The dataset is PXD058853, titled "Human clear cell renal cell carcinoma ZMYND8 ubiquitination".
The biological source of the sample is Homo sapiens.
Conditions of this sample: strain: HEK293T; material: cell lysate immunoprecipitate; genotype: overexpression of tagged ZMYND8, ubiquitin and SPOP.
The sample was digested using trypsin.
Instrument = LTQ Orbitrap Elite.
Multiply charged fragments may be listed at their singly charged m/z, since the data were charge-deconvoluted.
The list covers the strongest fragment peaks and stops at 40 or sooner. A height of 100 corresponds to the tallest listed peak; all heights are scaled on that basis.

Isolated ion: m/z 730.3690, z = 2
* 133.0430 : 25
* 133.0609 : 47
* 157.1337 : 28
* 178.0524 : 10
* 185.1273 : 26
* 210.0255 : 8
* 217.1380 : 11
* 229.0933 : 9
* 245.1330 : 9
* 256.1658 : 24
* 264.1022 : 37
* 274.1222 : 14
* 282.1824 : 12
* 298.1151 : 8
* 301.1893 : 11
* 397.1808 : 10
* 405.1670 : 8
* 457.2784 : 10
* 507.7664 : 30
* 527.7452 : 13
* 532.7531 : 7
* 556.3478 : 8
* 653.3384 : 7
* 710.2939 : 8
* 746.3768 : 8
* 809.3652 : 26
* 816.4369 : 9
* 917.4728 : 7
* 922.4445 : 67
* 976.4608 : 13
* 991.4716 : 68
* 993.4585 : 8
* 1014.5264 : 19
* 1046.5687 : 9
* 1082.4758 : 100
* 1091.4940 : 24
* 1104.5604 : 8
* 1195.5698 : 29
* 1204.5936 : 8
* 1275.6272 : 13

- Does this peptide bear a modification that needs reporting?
  Yes, namely carbamidomethylation on C6.

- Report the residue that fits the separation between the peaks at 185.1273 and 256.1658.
  The gap comes to 71.0385. The residue that fits is alanine (A), residue mass 71.0371.

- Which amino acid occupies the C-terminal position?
  K = lysine.

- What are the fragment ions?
  - y3+ +GPK, 301.19
- y5+ +GV, 457.28
- y6+ +V, 556.35
- y8+ +EM, 816.44
- y9+ +C(+57.02), 976.46
- y10+ +D, 1091.49
- y11+ +L, 1204.59
- y12+ +A, 1275.63
- b2+ +AL, 185.13
- b3+ +A, 256.17
- a2+, 157.13
- C(cam) immonium, 133.04

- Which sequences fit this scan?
  ALALDC(+57.02)EMVGVGPK (99%)

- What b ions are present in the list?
  b2 and b3.

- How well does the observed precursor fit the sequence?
  The mass error is +1.6 ppm, as the calculated m/z is 730.3678.

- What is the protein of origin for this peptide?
  RNA exonuclease 4 (REXO4, Q9GZR2), residues 243 to 256.

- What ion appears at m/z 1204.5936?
  That's y11+ at m/z 1204.5936, in other words the last 11 residues (LDCEMVGVGPK), charge 1+.